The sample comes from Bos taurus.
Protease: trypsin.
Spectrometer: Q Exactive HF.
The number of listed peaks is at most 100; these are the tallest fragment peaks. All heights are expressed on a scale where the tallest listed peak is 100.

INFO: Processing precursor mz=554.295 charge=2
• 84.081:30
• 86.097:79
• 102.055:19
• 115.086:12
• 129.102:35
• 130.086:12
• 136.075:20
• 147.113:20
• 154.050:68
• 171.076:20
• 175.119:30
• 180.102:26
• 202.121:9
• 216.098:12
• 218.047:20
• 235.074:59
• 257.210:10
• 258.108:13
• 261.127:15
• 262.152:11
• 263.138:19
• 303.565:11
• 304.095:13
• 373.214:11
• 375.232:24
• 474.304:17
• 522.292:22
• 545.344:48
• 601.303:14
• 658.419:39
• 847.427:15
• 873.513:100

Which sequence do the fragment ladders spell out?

The precursor at m/z 554.295 with charge 2+ has a neutral mass of 1106.575 Da.

In the y series, reading runs from the C-terminus and begins at water plus a proton (19.018):
y1 175.119: +156.101 = R
y2 262.152: +87.033 = S
y3 375.232: +113.080 = L/I
y4 474.304: +99.072 = V
y5 545.344: +71.040 = A
y6 658.419: +113.075 = L/I
y8 873.513: +215.094 = a gap (could be N + T, or Q + S, in either order)
Spacing between the final y ion and MH+: 234.07 = a gap (could be M(+15.99) + S, in either order)

Partial sequence: {234.07}{215.094}LAVLSR. I and L are not distinguished.

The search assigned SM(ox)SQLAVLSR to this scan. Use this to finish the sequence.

234.07: SM(ox), 234.067 by calculation
215.094: SQ, 215.091 by calculation
Calculated mass 1106.575 Da; observed 1106.575 Da.

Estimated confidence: very high
Annotation: 175.12 [y1], 262.15 [y2], 375.23 [y3], 474.30 [y4], 545.34 [y5], 658.42 [y6], 873.51 [y8], 235.07 [b2], 171.08 [b2-CH4SO], 258.11 [b3-CH4SO], 304.10 [b3-H2O], 522.29 [precursor-CH4SO 2+], 216.10 [SQ internal], 86.10 [imm(L/I)]